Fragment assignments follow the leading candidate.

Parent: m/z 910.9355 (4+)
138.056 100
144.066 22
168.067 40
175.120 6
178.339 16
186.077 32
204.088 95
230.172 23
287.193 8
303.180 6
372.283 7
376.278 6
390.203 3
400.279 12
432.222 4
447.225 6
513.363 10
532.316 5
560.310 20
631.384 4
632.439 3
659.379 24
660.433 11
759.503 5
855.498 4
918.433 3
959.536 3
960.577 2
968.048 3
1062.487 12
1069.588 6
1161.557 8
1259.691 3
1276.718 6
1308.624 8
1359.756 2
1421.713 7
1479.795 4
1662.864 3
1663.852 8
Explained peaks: 376.278 [y1], 1276.718 [y9], 390.203 [b1], 447.225 [b2], 560.310 [b3], 659.379 [b4], 855.498 [b6], 1259.691 [y9-NH3], 532.316 [a3], 631.384 [a4], 138.056 [HexNAc fragment], 144.066 [HexNAc fragment], 168.067 [HexNAc-2H2O], 186.077 [HexNAc-H2O], 204.088 [HexNAc], 968.048 [Y0(2+)], 1069.588 [Y1(2+)], 230.172 [cleaved tag]
Plausible peptides: {"(+229.16)-C(+57.02)GLVPVLAENYN(+1704.63)K(+229.16) at M+1": 0.90}
Modifications: a TMT 6/10/11-plex tag on the N-terminus, carbamidomethylation on C1, an N-glycan of composition HexNAc6Hex3 on N12 and a TMT 6/10/11-plex tag on K13 | Molecular formula: C147[13C]8H253N25[15N]2O69S | Monoisotopic mass: 3638.7048 Da | Bond coverage: 6 of 12 | Protein: Serotransferrin (TF, P02787) | Neutral mass: 3639.713 Da (M+1 peak)

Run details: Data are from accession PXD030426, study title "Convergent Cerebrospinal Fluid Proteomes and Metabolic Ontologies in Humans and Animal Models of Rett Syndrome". The study covers Homo sapiens and Rattus norvegicus. Protease for the digest: trypsin. Data were collected with HCD fragmentation on Orbitrap Fusion Lumos.